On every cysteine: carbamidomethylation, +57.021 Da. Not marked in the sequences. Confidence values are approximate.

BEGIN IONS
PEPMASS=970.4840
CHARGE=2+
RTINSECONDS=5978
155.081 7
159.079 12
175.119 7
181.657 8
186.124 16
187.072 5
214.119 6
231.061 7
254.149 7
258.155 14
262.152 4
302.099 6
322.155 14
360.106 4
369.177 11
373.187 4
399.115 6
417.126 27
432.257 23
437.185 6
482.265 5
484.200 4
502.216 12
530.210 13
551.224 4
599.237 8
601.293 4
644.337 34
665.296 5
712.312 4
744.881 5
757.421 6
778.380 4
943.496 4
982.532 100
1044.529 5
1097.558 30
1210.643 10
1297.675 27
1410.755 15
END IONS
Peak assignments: y1 175.119, y2 262.152, y4 432.257, y6 644.337, y7 757.421, y9 982.532, y10 1097.558, y11 1210.643, y12 1297.675, y13 1410.755, b2 231.061, b3 360.106, b4 417.126, b5 530.210, b4-H2O 399.115, b7-H2O 712.312, a5 502.216, internal-EG 187.072, internal-DEG 302.099
Ranked matches:
1. DDEGILSIDPQLPDGISR, confident, 99%
Theoretical neutral mass: 1938.9535 Da
Mass error: -0.0 ppm
Share of listed intensity explained: 69%
Protein match: Uncharacterized glycosyl hydrolase Rv3401 (Rv3401, P9WN13)
Position in protein: 689-706
Species: Mycobacterium tuberculosis
Observed mass: 1938.953 Da
Stretches of unproven order: P10-Q11, P13-D14, G15-I16

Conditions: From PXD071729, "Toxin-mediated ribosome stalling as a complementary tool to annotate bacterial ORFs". Species sampled: Mycobacterium tuberculosis H37Rv. Digested with trypsin. Analysis was carried out on Orbitrap Eclipse.